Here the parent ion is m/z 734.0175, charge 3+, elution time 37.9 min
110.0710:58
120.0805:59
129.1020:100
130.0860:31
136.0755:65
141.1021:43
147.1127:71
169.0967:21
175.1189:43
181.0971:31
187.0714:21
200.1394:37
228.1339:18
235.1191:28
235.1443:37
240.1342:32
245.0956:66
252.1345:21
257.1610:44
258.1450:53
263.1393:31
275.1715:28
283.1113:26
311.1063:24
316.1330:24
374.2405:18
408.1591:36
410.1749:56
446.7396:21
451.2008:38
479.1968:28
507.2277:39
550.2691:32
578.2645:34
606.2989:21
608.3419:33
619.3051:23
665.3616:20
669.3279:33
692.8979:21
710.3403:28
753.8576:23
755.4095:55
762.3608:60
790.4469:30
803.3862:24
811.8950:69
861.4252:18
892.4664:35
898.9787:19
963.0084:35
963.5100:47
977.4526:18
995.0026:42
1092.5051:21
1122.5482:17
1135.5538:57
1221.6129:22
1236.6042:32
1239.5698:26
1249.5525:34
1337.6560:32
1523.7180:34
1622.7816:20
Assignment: APM[Oxidation]YVVGETTGDAHFSFVQK (prob. 99%)
Chemical formula: C99H146N24O31S
Mass error: +0.0 ppm
Backbone bonds with an ion: 16 of 19
Organism: Prevotella intermedia
Observed mass: 2199.031 Da
Order taken from the database: G7-E8, G11-D12, S16-F17
Assigned peaks: 110.0710 -> immonium H, 120.0805 -> immonium F, 129.1020 -> y1-H2O, 130.0860 -> y1-NH3, 136.0755 -> immonium Y, 141.1021 -> a2, 147.1127 -> y1, 169.0967 -> b2, 187.0714 -> internal-GE, 200.1394 -> internal-VQ-CO, 228.1339 -> internal-VQ, 235.1443 -> internal-YV-CO, 245.0956 -> internal-PM[Oxidation], 252.1345 -> b3-CH4SO, 257.1610 -> y2-H2O, 258.1450 -> y2-NH3, 263.1393 -> internal-YV, 275.1715 -> y2, 283.1113 -> internal-M[Oxidation]Y-CO, 311.1063 -> internal-M[Oxidation]Y, 316.1330 -> b3, 374.2405 -> y3, 408.1591 -> internal-PM[Oxidation]Y, 410.1749 -> internal-M[Oxidation]YV, 446.7396 -> y7^2, 451.2008 -> a4, 479.1968 -> b4, 507.2277 -> internal-PM[Oxidation]YV, 550.2691 -> a5, 578.2645 -> b5, 606.2989 -> internal-PM[Oxidation]YVV, 608.3419 -> y5, 669.3279 -> y12^2, 710.3403 -> y19^3, 755.4095 -> y6, 762.3608 -> y14^2, 803.3862 -> y15-NH3^2, 811.8950 -> y15^2, 861.4252 -> y16^2, 892.4664 -> y7, 963.5100 -> y8, 1135.5538 -> y10, 1236.6042 -> y11, 1337.6560 -> y12, 1523.7180 -> y14, 1622.7816 -> y15

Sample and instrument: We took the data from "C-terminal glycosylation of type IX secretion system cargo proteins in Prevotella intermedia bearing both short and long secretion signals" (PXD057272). Taxon: Prevotella intermedia ATCC 25611 = DSM 20706. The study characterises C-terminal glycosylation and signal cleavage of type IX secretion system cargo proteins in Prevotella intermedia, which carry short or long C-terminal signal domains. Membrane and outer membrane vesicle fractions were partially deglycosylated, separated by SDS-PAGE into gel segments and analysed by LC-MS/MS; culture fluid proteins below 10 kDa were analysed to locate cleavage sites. Sample conditions: strain: ATCC 25611; medium: brain-heart infusion and tryptic soy broth with hemin, vitamin K and cysteine; time: 24 h growth. Protease for the digest: trypsin. Acquisition instrument: Orbitrap Fusion Lumos.